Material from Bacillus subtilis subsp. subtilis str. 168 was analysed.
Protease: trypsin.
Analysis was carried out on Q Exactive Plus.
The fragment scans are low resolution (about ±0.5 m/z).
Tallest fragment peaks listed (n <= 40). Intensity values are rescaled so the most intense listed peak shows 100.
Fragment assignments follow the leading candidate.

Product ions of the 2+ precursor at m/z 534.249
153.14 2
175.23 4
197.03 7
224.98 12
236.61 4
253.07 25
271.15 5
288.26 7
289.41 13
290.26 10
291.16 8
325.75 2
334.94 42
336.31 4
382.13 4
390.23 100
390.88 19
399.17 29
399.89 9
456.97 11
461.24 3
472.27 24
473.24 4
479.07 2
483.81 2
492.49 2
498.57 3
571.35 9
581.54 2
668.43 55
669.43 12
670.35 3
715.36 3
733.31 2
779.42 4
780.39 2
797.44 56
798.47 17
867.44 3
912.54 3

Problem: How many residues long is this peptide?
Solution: The peptide is 8 residues long.

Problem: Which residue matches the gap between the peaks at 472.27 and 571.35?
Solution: Gap of 99.08 observed, consistent with residue mass 99.07 for valine (V).

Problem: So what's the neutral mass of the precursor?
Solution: M = (m/z − 1.00728) × 2 = 1066.483 Da.

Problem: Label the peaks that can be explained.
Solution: 390.23 [y6-H2O^2+] | 797.44 [y6] | 668.43 [y5] | 334.94 [y5^2+] | 399.17 [y6^2+] | 253.07 [b2-H2O] | 472.27 [y3] | 798.47 [y6 iso1] | 669.43 [y5 iso1] | 456.97 [y7^2+] | 571.35 [y4] | 271.15 [b2] | 175.23 [y1] | 779.42 [y6-H2O] | 473.24 [y3 iso1] | 382.13 [b3-H2O] | 912.54 [y7] | 715.36 [b6-H2O]

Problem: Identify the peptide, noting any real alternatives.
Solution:
  (ac)-LDEPVHC(cam)R (strong, 85%)

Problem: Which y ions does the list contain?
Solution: y1, y3, y4, y5, y6 and y7.

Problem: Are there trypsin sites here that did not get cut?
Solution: Missed sites: 0.

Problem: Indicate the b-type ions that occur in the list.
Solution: b2.